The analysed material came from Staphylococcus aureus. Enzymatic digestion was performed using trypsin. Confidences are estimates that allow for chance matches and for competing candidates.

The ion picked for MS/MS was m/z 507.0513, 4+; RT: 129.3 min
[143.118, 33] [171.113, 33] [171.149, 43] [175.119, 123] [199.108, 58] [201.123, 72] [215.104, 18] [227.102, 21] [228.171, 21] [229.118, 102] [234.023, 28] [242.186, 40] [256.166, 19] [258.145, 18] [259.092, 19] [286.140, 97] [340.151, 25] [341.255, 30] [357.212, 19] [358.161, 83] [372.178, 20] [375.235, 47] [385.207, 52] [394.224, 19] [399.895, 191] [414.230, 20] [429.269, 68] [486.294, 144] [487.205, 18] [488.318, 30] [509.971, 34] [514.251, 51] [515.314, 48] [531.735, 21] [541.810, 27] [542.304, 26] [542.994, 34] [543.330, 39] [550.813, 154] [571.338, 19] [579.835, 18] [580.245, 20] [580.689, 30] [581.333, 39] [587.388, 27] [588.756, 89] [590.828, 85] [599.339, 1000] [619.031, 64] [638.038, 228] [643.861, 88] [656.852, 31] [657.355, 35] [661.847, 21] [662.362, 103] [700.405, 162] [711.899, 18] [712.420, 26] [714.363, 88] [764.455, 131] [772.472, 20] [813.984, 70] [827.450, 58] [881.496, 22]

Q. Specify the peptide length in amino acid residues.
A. 18 amino acid residues.

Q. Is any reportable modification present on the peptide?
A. No.

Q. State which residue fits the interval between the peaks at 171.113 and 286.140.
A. The gap equals 115.027 and corresponds to aspartate (D), which has a residue mass of 115.027.

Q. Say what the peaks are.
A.
ion	m/z
y1	175.119
y7	772.472
y9++	515.314
y10++	579.835
y11++	643.861
y12++	700.405
y13++	764.455
y13+++	509.971
y14++	813.984
y14+++	542.994
y15+++	580.689
y16+++	619.031
y17+++	638.038
b2	171.113
b3	286.140
a2	143.118
a3	258.145
internal-GDIV	385.207
y14+++ 13C	543.330

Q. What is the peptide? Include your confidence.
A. LGDIVKIQETRPLSATKR
How sure: secure
Probably mixed in: IKVEELDPENNRVILSR (4+), giving b2 242.186, b3 341.255, y3 375.235, y4 488.318, y5 587.388, b5 599.339, b6 712.420, b7 827.450